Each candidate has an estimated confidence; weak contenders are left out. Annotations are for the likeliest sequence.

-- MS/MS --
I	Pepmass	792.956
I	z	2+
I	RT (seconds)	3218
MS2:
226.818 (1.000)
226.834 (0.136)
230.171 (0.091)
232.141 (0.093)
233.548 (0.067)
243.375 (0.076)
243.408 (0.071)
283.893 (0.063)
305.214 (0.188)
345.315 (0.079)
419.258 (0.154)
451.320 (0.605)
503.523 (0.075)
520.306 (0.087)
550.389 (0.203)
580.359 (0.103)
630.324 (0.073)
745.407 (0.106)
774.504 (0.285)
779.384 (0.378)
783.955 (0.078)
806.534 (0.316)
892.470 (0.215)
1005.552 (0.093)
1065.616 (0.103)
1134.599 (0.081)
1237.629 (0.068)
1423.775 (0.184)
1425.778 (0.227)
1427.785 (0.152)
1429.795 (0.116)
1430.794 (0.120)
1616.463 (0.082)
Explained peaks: 451.320 is y(1) +K[+304.2071]; 580.359 is y(2) +E; 806.534 is y(4) +LI; 1065.616 is y(7) +SGN[+0.9840]; 419.258 is b(1) +[+304.2071]-N; 520.306 is b(2) +T; 779.384 is b(5) +SGN[+0.9840]; 892.470 is b(6) +L; 1005.552 is b(7) +I; 1134.599 is b(8) +E; 783.955 is precursor-H2O++; 305.214 is cleaved tag
Best candidate: [+304.2071]-NTSGN[+0.9840]LIEK[+304.2071] 0.98
PTMs: a TMTpro tag on the N-terminus, deamidation on N5 and a TMTpro tag on K9; Elemental formula: C56[13C]14H119N13[15N]4O23; Share of listed intensity explained: 42%; Backbone bonds with an ion: 6 of 8; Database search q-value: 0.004; From protein: cytochrome-c oxidase (fixN, Q6MK05); Organism: Bdellovibrio bacteriovorus; Measured neutral mass: 1583.897 Da; Order not shown by the fragments: S3-N5

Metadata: The protein sample was treated with trypsin for digestion. The spectra were recorded on Orbitrap Fusion Lumos.